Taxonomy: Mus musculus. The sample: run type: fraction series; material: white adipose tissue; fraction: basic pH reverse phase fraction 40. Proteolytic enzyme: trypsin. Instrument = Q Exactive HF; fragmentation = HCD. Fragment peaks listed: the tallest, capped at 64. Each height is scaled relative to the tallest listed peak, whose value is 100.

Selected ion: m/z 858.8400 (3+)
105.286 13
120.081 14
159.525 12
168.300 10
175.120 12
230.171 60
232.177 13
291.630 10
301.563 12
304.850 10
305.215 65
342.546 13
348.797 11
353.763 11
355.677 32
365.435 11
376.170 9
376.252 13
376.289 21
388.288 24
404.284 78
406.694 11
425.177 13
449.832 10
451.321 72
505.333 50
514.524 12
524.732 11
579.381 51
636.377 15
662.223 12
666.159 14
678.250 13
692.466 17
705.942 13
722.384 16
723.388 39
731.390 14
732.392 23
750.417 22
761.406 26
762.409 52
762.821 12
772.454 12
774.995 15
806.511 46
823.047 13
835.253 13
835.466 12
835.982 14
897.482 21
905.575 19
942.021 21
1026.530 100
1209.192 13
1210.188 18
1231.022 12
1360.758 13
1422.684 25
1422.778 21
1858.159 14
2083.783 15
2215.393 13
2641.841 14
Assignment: [TMTpro]-VTMNFEPNK[TMTpro]VNIQK[TMTpro] (firm)
Elemental formula: C97[13C]21H195N23[15N]6O31S
Error: +6.2 ppm
Cleavages seen: 11 of 13
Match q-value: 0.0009
Protein: Integrin alpha-1 (Itga1, Q3V3R4)
Position in protein: 671-684
Neutral mass: 2573.498 Da
Residues the ladder does not order: P7-K9
Annotated peaks: 120.081 (imm F), 305.215 (tag ion), 376.289 (a1+), 404.284 (b1+), 451.321 (y1+), 505.333 (b2+), 579.381 (y2+), 636.377 (b3+), 692.466 (y3+), 750.417 (b4+), 774.995 (y8++), 806.511 (y4+), 835.466 (b9++), 897.482 (b5+), 905.575 (y5+), 942.021 (b11++), 1026.530 (b6+)